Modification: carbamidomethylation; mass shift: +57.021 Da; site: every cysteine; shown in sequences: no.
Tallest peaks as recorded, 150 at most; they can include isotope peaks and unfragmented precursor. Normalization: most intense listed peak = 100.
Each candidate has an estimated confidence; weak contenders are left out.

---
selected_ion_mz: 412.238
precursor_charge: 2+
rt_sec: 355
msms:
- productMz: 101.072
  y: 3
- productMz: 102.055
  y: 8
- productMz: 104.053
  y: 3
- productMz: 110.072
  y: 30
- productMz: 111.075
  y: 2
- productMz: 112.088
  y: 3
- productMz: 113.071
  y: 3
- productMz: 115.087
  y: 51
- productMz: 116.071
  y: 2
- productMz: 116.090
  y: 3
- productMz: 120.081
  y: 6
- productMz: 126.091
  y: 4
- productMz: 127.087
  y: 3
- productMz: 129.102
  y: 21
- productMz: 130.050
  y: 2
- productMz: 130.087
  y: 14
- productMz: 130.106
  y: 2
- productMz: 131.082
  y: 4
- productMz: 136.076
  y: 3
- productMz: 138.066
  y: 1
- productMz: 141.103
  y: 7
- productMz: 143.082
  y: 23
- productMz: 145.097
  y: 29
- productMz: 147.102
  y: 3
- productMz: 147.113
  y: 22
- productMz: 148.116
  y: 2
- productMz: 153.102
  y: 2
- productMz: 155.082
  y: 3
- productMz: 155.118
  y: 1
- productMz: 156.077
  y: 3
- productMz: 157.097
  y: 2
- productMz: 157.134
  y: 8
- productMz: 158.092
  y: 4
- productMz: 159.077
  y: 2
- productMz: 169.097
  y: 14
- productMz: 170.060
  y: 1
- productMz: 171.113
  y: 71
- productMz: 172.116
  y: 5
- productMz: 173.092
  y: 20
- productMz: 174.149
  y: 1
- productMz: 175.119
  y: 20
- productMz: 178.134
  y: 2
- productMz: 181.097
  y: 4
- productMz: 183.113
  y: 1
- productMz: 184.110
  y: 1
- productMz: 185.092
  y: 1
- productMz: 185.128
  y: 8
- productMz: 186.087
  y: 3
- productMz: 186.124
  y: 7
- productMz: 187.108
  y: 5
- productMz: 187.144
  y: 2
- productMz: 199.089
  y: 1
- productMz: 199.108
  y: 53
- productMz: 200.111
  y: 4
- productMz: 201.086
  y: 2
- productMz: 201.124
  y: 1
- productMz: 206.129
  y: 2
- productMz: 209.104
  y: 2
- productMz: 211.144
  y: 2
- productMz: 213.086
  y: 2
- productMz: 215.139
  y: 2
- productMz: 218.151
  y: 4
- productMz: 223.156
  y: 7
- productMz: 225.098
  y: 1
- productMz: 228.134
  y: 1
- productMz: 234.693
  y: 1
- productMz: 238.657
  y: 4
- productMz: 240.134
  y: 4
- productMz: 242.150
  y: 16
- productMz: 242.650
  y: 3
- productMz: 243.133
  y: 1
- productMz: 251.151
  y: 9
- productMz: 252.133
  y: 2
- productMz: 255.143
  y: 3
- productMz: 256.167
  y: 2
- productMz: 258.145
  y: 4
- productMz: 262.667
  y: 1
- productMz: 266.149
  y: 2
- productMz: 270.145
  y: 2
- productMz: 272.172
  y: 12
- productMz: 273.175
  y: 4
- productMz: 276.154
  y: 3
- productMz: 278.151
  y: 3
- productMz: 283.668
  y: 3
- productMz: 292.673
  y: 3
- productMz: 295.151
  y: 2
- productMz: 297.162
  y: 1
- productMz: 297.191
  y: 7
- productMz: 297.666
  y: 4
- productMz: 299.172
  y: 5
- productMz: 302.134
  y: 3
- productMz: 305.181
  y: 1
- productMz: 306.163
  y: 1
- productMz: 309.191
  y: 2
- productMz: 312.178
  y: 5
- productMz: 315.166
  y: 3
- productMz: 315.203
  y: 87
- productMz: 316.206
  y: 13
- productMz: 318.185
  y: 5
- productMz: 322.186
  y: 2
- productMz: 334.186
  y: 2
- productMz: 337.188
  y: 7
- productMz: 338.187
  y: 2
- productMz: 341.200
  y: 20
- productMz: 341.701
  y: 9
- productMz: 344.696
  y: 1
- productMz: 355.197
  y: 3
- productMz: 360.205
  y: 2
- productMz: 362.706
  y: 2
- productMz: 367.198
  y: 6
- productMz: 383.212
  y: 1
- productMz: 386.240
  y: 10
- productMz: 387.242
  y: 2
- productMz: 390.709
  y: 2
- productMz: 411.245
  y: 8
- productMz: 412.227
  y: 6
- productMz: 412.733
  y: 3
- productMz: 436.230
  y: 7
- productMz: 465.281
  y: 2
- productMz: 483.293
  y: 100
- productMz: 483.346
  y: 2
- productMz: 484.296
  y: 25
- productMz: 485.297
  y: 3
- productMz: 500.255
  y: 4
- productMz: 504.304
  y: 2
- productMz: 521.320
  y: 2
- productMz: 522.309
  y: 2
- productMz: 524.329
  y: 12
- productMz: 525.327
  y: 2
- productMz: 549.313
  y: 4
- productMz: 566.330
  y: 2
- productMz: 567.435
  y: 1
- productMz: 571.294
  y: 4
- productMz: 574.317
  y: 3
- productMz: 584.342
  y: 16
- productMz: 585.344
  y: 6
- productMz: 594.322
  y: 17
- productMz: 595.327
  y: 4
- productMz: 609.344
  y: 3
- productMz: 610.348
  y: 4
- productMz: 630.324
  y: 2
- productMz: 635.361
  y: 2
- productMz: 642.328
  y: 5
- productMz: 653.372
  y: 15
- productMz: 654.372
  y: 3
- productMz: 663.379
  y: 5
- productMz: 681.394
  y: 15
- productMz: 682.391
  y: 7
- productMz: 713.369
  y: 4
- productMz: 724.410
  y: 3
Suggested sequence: AAPTPAPAK, firm, 99%
Modified residues: none | Formula: C37H62N10O11 | Monoisotopic mass: 822.4600 Da | Protein match: Uncharacterized protein (CHLRE_17g735350v5, A0A2K3CRC2) | Species: Chlamydomonas reinhardtii
Identified fragments:
115.087: a2
116.090: a2 13C
129.102: y1-H2O
130.087: y1-NH3
130.106: y1-H2O 13C
141.103: int AP-CO
143.082: b2
147.113: y1
148.116: y1 13C
169.097: int AP
171.113: int PT-CO
172.116: int PT-CO 13C
181.097: int PT-H2O
199.108: int PT
200.111: int PT 13C
201.124: y2-NH3
218.151: y2
240.134: b3
242.150: y5 2+
242.650: y5 2+ 13C
252.133: int APT-H2O
266.149: int PAP
270.145: int APT
283.668: y6-H2O 2+
292.673: y6 2+
297.191: y3-H2O
315.203: y3
316.206: y3 13C
337.188: int PAPA
341.200: y7 2+
341.701: y7 2+ 13C
367.198: int APTP
386.240: y4
387.242: y4 13C
483.293: y5
484.296: y5 13C
485.297: y5 13C2
566.330: y6-H2O
584.342: y6
585.344: y6 13C
663.379: y7-H2O
681.394: y7
Likely co-fragmented peptide: HLANIEK, 2+, precursor 412.74. Ions: b2 251.151, y2 276.154, b3 322.186, b4 436.230, b5 549.313, y5 574.317

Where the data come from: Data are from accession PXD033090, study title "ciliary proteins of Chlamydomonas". Taxonomy: Chlamydomonas reinhardtii. Conditions of this sample: strain: 21gr (CC-1690, mt+); genotype: wild type; material: cilia. Enzyme: trypsin. Mass spectrometer Q Exactive HF, fragmentation HCD.